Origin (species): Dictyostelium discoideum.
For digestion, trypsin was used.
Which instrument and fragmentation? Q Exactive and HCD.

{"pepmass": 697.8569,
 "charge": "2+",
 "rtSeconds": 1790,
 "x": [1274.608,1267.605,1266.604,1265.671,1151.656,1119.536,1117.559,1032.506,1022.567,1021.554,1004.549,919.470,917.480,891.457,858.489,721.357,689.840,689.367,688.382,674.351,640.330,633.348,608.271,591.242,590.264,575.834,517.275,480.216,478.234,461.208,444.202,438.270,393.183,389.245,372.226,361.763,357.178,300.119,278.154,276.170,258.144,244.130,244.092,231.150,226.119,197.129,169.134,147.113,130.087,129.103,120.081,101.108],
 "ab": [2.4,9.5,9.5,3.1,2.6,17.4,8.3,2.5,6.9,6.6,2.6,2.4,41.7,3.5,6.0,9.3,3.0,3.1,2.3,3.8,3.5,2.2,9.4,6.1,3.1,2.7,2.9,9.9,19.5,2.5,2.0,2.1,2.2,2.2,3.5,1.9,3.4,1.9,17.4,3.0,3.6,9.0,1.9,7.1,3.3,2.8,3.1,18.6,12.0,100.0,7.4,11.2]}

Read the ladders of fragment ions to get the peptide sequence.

The 2+ precursor at m/z 697.8569 corresponds to a neutral mass of 1393.699 Da.

y fragments, read from the C-terminus, starting with one water and one proton (19.018):
y1 147.113: +128.095 = K
y2 278.154: +131.041 = M
y3 393.183: +115.029 = D
y4 480.216: +87.033 = S
y5 608.271: +128.055 = Q
y6 721.357: +113.086 = L/I
y8 917.480: +196.123 = maybe P + V; order not shown
y9 1032.506: +115.026 = D
y10 1119.536: +87.030 = S
y11 1266.604: +147.068 = F
The last y ion falls 128.10 short of MH+, which corresponds to K

Reading from the N-terminal end, the b series starts at a proton (1.007):
b2 276.170: +275.163 = maybe F + K; order not shown
b4 478.234: +202.064 = maybe A + M, or C + V, or D + S; order not shown
b6 674.351: +196.117 = maybe P + V; order not shown
b 1117.559: +443.208 = residues not identified by this step
MH+ - H2O - last b ion: 259.14 = maybe K + M; order not shown

Sequence with mass gaps: KFSD<196.117>LQSDMK. Any L could be I.

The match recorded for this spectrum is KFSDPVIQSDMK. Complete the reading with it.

PV accounts for the 196.117 gap (calc. 196.121).
Total: 1393.691 Da calculated, 1393.699 Da from the precursor.

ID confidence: 99%
Peak labels:
- y1, 147.113
- y2, 278.154
- y3, 393.183
- y4, 480.216
- y5, 608.271
- y6, 721.357
- y8, 917.480
- y9, 1032.506
- y10, 1119.536
- y11, 1266.604
- b2, 276.170
- b4, 478.234
- b6, 674.351
- b10, 1117.559
- y1-H2O, 129.103
- y1-NH3, 130.087
- y5-H2O, 590.264
- y5-NH3, 591.242
- b4-NH3, 461.208
- a1, 101.108
- int. PV-CO, 169.134
- int. PV, 197.129
- int. SDP, 300.119
- int. PVIQ, 438.270
- int. PVIQSD, 640.330
- F immonium, 120.081
- y11 isotope, 1267.605
Likely co-fragmented peptide: KDKYINELLEK/2 at m/z 696.89, with b2 244.130, b3 372.226, b7 891.457, b8 1004.549, y8 1021.554